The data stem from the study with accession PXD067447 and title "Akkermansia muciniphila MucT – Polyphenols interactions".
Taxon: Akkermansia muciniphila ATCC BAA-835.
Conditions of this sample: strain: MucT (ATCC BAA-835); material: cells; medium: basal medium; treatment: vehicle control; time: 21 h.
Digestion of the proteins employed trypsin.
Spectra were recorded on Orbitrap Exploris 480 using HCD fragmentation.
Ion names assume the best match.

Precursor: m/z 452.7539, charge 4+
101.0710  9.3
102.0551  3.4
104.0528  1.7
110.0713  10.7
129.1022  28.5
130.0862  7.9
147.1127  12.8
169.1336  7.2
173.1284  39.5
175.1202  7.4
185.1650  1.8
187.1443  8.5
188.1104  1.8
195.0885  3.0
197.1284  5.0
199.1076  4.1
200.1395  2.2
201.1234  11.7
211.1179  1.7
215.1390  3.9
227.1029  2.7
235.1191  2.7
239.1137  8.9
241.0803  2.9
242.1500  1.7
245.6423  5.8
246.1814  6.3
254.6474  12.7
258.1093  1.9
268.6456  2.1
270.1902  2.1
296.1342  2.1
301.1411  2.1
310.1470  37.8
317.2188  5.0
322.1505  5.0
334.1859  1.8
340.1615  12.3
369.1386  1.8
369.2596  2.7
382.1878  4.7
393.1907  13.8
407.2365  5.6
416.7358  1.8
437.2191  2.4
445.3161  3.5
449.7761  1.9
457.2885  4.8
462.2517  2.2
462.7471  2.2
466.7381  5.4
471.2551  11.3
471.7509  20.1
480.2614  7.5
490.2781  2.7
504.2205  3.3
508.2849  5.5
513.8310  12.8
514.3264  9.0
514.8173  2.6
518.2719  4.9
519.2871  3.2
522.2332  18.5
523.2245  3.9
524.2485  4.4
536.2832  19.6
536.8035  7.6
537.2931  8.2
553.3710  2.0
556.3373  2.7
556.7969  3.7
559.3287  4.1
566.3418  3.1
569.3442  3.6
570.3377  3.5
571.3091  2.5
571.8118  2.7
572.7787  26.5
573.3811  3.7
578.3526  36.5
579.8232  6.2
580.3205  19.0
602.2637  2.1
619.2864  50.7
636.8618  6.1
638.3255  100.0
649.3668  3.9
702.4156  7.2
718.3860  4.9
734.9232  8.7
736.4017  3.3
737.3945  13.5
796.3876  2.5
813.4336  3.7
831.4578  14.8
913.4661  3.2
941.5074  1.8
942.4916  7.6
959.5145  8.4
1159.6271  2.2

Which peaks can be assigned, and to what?
101.0710 → imm Q
102.0551 → imm E
110.0713 → imm H
129.1022 → y1-H2O
130.0862 → y1-NH3
147.1127 → y1
268.6456 → b5++
317.2188 → y3
322.1505 → b3-H2O
334.1859 → int(HPV)
340.1615 → b3
437.2191 → b4
445.3161 → y4
471.2551 → y8-H2O++
471.7509 → y8-NH3++
480.2614 → y8++
508.2849 → a5
518.2719 → b5-H2O
536.2832 → b5
536.8035 → y9++
571.3091 → y10-H2O++
571.8118 → y10-NH3++
580.3205 → y10++
636.8618 → y11++
649.3668 → b6
702.4156 → y6
718.3860 → b7-H2O
734.9232 → y13++
736.4017 → b7
737.3945 → b13-H2O++
831.4578 → y7
941.5074 → y8-H2O
942.4916 → y8-NH3
959.5145 → y8
1159.6271 → y10

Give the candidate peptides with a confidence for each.
TTHPVISLQEEQKGIK
How sure: 99%

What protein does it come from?
CTP synthase (pyrG, B2ULX0), residues 410 to 425.